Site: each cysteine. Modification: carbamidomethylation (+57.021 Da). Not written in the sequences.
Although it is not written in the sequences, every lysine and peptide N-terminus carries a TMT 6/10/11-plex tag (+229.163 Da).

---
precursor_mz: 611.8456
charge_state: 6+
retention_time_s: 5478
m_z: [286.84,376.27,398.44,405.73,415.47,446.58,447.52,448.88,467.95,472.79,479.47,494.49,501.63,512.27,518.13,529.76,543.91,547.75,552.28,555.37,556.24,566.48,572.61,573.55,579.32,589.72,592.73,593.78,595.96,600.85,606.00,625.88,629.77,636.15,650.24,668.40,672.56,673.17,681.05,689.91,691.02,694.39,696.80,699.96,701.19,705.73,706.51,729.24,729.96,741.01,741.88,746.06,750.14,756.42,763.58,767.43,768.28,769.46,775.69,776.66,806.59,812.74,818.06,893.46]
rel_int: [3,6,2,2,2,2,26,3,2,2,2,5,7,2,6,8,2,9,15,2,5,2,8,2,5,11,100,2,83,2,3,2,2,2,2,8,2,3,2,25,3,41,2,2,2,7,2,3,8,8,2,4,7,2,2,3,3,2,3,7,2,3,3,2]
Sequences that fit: {"KLEQEQEGEKDIATEKPGS[Phospho]PVK": "98%"}
Modifications: phosphorylation on S19
Formula: C144[13C]20H275N33[15N]5O52P
Mass error: -0.1 ppm
Intensity explained: 25%
Backbone bonds with an ion: 3 of 21
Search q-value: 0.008
Residues the ladder does not order: K1-A13, T14-K16, P17-V21
Fragment matches:
376.27: y1
447.52: y6 2+
741.01: y9 2+
595.96: parent-H3PO4 6+

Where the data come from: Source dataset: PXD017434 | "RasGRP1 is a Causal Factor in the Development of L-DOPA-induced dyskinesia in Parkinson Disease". The sample originates from Mus musculus. Recorded for this sample: material: striatum; treatment: L-DOPA; extract: phosphopeptide enrichment (Fe-NTA). The digesting enzyme was trypsin. The instrument in this experiment was Orbitrap Fusion; ions were fragmented by CID. Fragments were measured at unit resolution, so match them within 0.5 m/z.